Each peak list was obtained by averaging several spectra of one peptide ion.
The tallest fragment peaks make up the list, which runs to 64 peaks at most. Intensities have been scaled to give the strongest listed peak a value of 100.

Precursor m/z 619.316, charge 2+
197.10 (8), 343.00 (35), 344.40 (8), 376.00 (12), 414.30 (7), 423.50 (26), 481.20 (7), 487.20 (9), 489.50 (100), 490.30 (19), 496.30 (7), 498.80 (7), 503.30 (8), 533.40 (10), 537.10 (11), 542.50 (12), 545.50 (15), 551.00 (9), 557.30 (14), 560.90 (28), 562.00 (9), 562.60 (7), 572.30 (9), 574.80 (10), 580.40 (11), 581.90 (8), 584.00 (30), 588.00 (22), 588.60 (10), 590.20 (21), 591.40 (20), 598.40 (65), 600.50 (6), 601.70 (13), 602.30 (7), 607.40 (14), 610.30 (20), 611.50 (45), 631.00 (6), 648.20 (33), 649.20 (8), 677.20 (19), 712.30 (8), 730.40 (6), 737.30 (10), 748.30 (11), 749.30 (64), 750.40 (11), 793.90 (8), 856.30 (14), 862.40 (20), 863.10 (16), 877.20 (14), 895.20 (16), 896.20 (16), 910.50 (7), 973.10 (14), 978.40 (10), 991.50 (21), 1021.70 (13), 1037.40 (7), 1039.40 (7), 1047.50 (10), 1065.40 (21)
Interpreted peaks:
343.00  y3 +PAR
648.20  y6 +SAM(ox)
749.30  y7 +T
862.40  y8 +L
991.50  y9 +E
496.30  y9^2+
376.00  b3 +FVE
590.20  b5 +LT
677.20  b6 +S
748.30  b7 +A
895.20  b8 +M(ox)
572.30  b5-H2O
730.40  b7-H2O
877.20  b8-H2O
610.30  precursor-H2O^2+
649.20  y6 M+1
750.40  y7 M+1
Candidate peptides:
  FVELTSAM(ox)PAR | 0.99
PTMs: oxidation on M8 | Chemical formula: C54H88N14O17S | Monoisotopic mass: 1236.6173 Da | Source protein: D-phenylhydantoinase (hyuA, Q46806) | Protein positions: 362-372 | Taxon: Escherichia coli | Order not fixed by the main ion series: F1-V2, P9-R11

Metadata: The sample under study is from Escherichia coli. Fragmentation was done with CID. Expect fragment mass errors of up to 0.5 m/z.